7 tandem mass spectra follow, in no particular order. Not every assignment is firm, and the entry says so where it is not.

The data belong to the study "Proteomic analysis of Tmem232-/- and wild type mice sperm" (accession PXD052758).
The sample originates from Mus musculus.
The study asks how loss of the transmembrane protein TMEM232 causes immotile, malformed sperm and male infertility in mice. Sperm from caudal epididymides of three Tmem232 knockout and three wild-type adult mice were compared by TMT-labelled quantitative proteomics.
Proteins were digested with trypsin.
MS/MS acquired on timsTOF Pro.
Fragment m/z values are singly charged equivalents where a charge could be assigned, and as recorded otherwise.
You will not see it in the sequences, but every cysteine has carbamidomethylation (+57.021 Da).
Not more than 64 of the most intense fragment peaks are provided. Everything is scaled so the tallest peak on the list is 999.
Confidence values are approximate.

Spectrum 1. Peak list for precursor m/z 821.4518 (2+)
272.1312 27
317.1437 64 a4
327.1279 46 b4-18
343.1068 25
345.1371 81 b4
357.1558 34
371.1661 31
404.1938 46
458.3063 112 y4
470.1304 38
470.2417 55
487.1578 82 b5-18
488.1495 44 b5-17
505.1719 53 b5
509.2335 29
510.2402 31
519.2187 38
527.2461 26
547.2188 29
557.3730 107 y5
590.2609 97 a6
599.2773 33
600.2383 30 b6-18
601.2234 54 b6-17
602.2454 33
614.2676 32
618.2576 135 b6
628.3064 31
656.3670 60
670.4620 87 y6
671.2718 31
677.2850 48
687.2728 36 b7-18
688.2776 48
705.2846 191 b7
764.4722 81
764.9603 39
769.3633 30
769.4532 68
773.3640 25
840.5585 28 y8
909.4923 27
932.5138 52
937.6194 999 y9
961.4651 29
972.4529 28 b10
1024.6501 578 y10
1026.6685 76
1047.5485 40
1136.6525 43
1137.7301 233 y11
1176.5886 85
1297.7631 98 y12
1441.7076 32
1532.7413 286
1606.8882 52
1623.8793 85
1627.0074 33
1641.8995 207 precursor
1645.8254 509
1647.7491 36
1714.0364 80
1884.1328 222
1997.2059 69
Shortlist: {"N[+0.9840]AGTCLSPAVIVGLLR": "85%"}
Theoretical neutral mass: 1640.8920 Da
Precursor error: -1.8 ppm

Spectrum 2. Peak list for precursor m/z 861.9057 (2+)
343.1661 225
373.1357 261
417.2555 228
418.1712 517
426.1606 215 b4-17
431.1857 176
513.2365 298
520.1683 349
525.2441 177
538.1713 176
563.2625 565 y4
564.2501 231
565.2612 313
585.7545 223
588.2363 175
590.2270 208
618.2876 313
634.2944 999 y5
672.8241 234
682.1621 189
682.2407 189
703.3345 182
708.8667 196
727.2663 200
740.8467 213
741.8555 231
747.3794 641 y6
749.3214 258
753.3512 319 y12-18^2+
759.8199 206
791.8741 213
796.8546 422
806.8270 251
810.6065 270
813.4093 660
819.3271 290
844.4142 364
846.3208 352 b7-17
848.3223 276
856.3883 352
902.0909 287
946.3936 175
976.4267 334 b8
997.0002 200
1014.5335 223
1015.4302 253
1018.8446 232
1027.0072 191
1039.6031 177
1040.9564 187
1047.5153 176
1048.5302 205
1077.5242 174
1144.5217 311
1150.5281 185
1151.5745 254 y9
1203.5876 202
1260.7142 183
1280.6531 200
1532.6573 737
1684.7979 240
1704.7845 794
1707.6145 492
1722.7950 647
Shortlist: {"QANEEYQILAN[+0.9840]SWR": "50%"}

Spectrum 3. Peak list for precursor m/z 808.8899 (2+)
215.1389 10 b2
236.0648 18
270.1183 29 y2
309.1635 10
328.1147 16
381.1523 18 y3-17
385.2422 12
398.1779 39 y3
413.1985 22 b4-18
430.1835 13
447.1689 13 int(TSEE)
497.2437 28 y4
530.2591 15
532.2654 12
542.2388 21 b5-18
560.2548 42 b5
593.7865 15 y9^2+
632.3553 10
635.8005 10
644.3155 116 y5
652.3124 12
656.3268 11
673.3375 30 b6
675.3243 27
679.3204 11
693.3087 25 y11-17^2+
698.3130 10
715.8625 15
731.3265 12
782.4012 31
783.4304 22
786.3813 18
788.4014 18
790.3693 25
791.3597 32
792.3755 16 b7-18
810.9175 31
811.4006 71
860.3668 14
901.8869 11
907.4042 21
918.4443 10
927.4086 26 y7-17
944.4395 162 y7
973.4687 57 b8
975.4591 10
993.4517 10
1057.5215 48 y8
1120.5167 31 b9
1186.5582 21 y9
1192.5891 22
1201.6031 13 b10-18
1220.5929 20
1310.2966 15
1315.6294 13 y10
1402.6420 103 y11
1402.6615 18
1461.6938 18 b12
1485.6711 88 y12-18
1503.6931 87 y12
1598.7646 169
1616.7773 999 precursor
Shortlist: {"ITSEELHYFVQNH": "99%"}
Theoretical neutral mass: 1615.7631 Da
Precursor error: +1.3 ppm
Termini: one end was not made by the enzyme

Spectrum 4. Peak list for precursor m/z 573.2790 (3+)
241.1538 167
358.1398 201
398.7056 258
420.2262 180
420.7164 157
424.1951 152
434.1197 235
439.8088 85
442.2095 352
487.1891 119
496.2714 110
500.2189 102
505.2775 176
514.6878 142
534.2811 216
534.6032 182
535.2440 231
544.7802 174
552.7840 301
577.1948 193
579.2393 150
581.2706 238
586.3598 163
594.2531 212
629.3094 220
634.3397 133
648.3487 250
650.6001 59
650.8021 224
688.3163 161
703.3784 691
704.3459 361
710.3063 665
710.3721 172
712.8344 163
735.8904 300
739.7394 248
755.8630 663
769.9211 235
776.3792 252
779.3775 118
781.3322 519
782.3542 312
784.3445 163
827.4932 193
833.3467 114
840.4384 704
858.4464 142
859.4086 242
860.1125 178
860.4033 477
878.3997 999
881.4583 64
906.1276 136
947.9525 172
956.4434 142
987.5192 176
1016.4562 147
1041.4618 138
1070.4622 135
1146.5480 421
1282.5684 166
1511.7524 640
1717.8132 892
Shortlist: no peptide assigned

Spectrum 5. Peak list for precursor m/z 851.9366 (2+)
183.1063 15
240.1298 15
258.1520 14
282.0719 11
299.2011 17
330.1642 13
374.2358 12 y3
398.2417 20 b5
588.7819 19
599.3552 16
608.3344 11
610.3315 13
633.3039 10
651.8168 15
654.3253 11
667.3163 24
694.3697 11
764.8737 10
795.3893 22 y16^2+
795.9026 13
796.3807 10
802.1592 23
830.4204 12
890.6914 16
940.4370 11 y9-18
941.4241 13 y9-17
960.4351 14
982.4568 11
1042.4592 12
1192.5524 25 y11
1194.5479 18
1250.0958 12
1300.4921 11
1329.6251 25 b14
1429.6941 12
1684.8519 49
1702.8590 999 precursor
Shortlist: {"LGGAVLSFSEATSSVQK with a sodium ion in place of a proton (+21.982 Da) (unlocalised)": "40%"}

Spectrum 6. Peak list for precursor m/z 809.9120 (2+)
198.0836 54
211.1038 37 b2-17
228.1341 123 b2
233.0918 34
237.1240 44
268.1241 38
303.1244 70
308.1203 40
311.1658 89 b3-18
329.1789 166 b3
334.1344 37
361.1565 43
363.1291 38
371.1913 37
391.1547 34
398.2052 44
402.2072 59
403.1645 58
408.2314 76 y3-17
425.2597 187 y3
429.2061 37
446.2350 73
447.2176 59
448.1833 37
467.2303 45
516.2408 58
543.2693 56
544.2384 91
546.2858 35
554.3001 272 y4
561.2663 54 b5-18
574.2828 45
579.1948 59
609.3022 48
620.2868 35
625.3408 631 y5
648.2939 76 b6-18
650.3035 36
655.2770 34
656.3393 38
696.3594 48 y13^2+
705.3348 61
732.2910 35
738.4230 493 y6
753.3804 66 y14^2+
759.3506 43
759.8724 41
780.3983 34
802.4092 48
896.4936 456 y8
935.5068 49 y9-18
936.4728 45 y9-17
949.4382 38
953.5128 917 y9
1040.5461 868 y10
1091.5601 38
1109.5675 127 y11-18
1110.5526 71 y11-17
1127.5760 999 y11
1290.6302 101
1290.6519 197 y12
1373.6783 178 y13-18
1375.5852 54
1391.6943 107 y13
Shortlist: {"LNTYSSGSAIAEHLR": "99%"}
Theoretical neutral mass: 1617.8111 Da
Precursor error: -1.0 ppm
Termini: one end was not made by the enzyme

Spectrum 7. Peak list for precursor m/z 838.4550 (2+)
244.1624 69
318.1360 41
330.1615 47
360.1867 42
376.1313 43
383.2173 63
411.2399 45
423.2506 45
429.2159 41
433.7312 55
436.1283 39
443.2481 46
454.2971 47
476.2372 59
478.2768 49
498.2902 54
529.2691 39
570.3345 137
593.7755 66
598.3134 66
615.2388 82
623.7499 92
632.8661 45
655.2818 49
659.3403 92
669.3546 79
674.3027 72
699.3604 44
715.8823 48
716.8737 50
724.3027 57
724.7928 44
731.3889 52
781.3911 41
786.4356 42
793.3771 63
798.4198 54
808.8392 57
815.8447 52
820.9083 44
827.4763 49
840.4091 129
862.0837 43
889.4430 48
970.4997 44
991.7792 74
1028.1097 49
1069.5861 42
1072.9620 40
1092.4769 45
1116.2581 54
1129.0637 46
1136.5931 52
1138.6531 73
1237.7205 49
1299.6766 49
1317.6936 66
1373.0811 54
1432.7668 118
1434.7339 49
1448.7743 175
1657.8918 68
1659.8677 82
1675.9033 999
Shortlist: none found